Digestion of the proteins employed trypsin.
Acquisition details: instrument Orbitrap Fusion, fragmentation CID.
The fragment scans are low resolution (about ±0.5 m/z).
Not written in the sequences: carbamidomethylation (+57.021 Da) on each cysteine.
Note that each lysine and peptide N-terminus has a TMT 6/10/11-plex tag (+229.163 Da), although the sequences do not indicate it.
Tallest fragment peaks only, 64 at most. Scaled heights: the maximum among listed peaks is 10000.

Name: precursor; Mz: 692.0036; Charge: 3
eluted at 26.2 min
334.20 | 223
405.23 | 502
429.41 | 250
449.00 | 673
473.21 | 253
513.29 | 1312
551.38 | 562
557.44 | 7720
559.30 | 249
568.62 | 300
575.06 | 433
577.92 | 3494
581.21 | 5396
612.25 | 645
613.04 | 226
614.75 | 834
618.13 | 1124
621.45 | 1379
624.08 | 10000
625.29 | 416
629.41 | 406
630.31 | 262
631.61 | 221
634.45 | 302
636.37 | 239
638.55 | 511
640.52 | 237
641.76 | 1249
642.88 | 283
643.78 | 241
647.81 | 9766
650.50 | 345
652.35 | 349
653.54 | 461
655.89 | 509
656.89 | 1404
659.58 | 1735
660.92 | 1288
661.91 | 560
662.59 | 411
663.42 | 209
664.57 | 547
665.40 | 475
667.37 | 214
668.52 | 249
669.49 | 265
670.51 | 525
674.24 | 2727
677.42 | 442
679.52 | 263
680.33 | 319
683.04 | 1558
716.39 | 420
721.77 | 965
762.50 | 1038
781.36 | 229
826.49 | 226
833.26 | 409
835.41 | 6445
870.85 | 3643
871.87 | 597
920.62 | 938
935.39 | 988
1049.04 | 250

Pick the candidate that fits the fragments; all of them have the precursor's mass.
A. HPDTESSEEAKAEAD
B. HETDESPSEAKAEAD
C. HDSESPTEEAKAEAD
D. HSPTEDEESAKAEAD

The answer is HSPTEDEESAKAEAD, option D.

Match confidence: 99%
Fragment matches: b13^3+ = 624.08, b11^3+ = 557.44, b11^2+ = 835.41, b12^3+ = 581.21, b12^2+ = 870.85, b8^2+ = 577.92, b10^2+ = 656.89, b9^2+ = 621.45, b7^2+ = 513.29, y5 = 762.50, b13^2+ = 935.39, y7 = 920.62, b3 = 551.38, y4 = 405.23, b4 = 652.35, b4-H2O = 634.45, b5 = 781.36, y3 = 334.20